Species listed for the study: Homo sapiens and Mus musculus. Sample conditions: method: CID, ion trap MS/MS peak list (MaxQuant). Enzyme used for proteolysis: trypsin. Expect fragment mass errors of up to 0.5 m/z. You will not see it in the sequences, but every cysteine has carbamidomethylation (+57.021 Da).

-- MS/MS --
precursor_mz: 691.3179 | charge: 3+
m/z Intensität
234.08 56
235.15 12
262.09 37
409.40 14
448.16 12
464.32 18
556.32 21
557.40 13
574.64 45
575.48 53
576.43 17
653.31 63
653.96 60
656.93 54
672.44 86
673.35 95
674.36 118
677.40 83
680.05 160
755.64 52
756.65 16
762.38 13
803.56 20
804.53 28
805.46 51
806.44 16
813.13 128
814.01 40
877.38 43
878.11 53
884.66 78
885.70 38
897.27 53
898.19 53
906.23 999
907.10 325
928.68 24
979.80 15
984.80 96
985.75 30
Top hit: NFGEDMDDERLK(carb)DLFGK
Probability: 35%
Peak identities: a2 234.08; b2 262.09; b4 448.16; y4 464.32; b6-NH3 677.40; y12^2 755.64; y13^2 813.13; y14^2 877.38; y15^2 906.23